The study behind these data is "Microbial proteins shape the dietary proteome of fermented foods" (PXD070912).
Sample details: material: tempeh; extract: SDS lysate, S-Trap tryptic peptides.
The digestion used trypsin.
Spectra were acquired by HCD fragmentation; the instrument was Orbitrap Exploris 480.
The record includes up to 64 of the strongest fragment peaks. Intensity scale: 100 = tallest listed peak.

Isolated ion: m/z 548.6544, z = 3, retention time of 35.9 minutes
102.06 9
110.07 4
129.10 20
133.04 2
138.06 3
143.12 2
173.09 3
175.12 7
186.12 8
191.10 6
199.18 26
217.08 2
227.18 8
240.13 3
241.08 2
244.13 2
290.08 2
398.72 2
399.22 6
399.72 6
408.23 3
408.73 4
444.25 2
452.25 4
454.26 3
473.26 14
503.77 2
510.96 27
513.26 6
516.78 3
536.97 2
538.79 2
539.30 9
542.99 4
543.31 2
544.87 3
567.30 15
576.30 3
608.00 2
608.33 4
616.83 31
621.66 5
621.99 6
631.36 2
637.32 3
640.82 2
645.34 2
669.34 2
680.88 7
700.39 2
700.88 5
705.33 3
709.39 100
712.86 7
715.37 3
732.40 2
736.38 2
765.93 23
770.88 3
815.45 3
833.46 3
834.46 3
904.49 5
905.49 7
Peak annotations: 175.12 [y1 +R], 452.25 [y7^2], 516.78 [y8^2 +E], 567.30 [y9^2 +T], 616.83 [y10^2 +V], 680.88 [y11^2 +K], 454.26 [y11^3], 709.39 [y12^2 +G], 473.26 [y12^3], 765.93 [y13^2 +L], 510.96 [y13^3], 227.18 [b2 +IL], 700.39 [y12-H2O^2], 700.88 [y12-NH3^2], 199.18 [a2], 186.12 [GK internal], 217.08 [ES internal], 102.06 [imm. E]
Putative peptide: ILGKVTESEEVKRR, probability 0.99
Modifications: none | Calculated mass: 1642.9366 Da | Intensity explained: 63% | Observed mass: 1642.941 Da | Order taken from the database: S8-R13